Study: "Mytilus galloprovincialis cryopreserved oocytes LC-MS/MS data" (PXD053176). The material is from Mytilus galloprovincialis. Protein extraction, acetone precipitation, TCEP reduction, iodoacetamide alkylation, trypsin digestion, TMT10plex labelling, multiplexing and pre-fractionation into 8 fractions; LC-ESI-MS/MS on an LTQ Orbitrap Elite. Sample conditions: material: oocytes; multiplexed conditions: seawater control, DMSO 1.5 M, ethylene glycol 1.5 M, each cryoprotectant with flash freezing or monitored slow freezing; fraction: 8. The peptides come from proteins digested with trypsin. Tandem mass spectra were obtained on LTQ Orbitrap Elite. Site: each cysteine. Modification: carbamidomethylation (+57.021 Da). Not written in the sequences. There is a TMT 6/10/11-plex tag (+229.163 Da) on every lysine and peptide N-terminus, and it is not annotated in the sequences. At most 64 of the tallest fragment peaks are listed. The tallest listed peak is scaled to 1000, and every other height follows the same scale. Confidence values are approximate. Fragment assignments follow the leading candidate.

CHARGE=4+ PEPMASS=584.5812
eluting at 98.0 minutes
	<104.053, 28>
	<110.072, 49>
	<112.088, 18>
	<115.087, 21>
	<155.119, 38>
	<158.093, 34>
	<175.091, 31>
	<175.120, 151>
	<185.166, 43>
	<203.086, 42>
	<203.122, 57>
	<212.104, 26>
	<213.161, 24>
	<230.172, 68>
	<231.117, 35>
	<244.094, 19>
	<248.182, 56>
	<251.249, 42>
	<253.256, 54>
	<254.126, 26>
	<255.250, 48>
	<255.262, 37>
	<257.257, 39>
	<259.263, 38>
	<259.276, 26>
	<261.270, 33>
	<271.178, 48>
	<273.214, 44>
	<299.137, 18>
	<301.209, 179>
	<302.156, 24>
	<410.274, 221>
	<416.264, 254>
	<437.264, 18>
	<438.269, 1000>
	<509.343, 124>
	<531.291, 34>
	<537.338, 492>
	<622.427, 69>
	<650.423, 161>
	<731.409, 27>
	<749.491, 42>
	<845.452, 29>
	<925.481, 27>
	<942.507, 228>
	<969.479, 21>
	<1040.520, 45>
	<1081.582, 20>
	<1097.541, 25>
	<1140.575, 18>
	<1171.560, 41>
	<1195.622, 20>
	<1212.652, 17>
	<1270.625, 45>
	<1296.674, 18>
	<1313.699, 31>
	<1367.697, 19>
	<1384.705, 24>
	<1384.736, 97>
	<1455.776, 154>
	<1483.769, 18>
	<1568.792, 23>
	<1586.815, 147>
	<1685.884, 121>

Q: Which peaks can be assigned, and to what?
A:
y1 175.12
y4 416.26
y5 531.29
y7 731.41
y8 845.45
y9 942.51
y11 1212.65
y12 1313.70
y13 1384.74
y14 1455.78
y15 1586.82
y16 1685.88
b1 301.21
b2 438.27
b3 537.34
b4 650.42
b5 749.49
y1-NH3 158.09
y2-NH3 271.18
y9-NH3 925.48
y10-NH3 1081.58
y11-NH3 1195.62
y12-NH3 1296.67
y15-H2O 1568.79
a1 273.21
a2 410.27
a3 509.34
a4 622.43
internal MA-CO 175.09
internal VI-CO 185.17
internal MA 203.09
internal VM-CO 203.12
internal PN 212.10
internal VI 213.16
internal VM 231.12
internal DGA 244.09
internal PNS 299.14
internal VMA 302.16
imm M 104.05
imm H 110.07
imm R-NH3 112.09
intact tag 230.17

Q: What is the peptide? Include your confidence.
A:
  AHVIVMAATNRPNSIDGALR: 99%